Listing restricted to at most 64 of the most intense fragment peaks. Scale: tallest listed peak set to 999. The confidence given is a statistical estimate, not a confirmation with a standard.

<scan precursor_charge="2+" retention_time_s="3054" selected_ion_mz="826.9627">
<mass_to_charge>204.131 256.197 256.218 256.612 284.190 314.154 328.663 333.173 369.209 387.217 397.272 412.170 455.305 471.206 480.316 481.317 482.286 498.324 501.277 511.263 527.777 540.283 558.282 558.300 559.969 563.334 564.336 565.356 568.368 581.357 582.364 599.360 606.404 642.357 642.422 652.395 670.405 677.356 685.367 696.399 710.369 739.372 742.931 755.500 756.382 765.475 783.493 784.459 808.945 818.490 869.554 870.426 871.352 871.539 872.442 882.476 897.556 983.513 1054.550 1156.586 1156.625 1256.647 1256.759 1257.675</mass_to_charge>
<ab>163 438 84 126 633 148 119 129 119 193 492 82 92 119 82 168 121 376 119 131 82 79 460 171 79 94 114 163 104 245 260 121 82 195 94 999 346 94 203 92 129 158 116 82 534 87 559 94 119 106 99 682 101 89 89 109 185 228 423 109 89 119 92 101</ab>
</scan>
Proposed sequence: (+57.02)-LILTTAINPTPAGEGK
Assignment confidence: moderate
Neutral mass: 1651.911 Da
Labelled peaks:
y2 +GK	204.131
y3 +E	333.173
y6 +PAG	558.282
y8 +PT	756.382
y9 +N	870.426
y10 +I	983.513
y11 +A	1054.550
y11++	527.777
y13 +TT	1256.647
y14++ +L	685.367
b2 +(+57.02)-LI	284.190
b3 +L	397.272
b4 +T	498.324
b6 +TA	670.405
b7 +I	783.493
b8 +N	897.556
y6-H2O	540.283
y8-NH3	739.372
b4-H2O	480.316
b5-H2O	581.357
b6-H2O	652.395
b7-H2O	765.475
a2	256.197
a7	755.500

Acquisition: Enzyme: trypsin.